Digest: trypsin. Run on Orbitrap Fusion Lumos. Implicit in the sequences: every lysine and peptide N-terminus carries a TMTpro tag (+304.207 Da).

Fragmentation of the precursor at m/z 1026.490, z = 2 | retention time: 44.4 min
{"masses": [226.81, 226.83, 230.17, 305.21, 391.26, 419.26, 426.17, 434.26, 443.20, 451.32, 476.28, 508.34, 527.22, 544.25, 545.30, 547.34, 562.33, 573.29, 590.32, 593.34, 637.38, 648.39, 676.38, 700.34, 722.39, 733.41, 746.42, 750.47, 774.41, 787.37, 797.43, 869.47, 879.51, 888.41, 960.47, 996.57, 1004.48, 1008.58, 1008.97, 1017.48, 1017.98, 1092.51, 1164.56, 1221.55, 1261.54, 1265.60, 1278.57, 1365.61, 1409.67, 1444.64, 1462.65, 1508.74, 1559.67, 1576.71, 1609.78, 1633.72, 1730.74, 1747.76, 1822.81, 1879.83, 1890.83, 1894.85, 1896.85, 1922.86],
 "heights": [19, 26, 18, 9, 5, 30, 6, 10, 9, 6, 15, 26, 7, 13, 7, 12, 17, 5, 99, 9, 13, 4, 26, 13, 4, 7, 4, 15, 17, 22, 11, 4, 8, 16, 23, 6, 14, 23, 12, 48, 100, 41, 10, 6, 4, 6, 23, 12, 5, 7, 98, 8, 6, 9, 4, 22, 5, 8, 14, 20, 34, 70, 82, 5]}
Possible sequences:
* NGNPSGEGFTSGVTNN(-nh3)GR: doubtful, 35%
* NGNPSGEGFTSGVTN(-nh3)NGR: doubtful, 35%
The doubt is over which residue is modified.
Fragment assignments for the leading candidate:
305.21  whole tag
391.26  a1
419.26  b1
426.17  y4-NH3
443.20  y4
476.28  b2
527.22  y5-NH3
544.25  y5
562.33  a3
573.29  b3-NH3
590.32  b3
700.34  y7
746.42  a5
774.41  b5
787.37  y8
888.41  y9
960.47  b7
1017.48  b8
1017.98  prec-NH3++
1092.51  y11
1164.56  b9
1221.55  y12
1261.54  y13-NH3
1265.60  b10
1278.57  y13
1365.61  y14
1409.67  b12
1444.64  y15-H2O
1462.65  y15
1508.74  b13
1559.67  y16-NH3
1576.71  y16
1609.78  b14
1633.72  y17